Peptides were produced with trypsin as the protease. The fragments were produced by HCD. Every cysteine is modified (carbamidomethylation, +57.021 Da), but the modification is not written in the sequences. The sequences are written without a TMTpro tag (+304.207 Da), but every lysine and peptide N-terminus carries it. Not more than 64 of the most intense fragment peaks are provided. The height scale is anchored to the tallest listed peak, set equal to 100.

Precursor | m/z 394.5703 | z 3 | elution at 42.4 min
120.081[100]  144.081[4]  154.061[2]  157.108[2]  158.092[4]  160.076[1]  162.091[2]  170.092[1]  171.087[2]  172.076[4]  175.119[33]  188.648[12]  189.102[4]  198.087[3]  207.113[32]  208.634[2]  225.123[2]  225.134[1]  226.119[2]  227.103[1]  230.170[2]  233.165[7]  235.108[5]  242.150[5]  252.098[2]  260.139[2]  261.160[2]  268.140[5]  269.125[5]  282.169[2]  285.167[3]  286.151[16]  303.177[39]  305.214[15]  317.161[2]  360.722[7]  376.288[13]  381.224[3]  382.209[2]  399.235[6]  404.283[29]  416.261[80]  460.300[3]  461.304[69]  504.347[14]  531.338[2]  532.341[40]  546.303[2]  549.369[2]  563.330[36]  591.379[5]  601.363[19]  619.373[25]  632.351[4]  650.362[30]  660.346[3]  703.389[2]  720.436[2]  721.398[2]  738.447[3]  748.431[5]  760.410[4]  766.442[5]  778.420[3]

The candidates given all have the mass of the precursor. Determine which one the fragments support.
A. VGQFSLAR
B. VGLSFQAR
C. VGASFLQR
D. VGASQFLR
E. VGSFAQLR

Candidate C: VGASFLQR. Ion matches (b and y): 5 for A, 5 for B, 14 for C, 10 for D and 8 for E.

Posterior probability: 0.99
Ion assignments: 120.081 -> imm(F); 157.108 -> y1-H2O; 158.092 -> y1-NH3; 175.119 -> y1; 207.113 -> int. SF-CO; 208.634 -> y3++; 233.165 -> int. FL-CO; 235.108 -> int. SF; 242.150 -> int. LQ; 261.160 -> int. FL; 282.169 -> y4++; 285.167 -> y2-H2O; 286.151 -> y2-NH3; 303.177 -> y2; 305.214 -> whole tag; 376.288 -> a1; 399.235 -> y3-NH3; 404.283 -> b1; 416.261 -> y3; 461.304 -> b2; 504.347 -> a3; 532.341 -> b3; 546.303 -> y4-NH3; 563.330 -> y4; 591.379 -> a4; 601.363 -> b4-H2O; 619.373 -> b4; 632.351 -> y5-H2O; 650.362 -> y5; 703.389 -> y6-H2O; 721.398 -> y6; 738.447 -> a5; 748.431 -> b5-H2O; 760.410 -> y7-H2O; 766.442 -> b5; 778.420 -> y7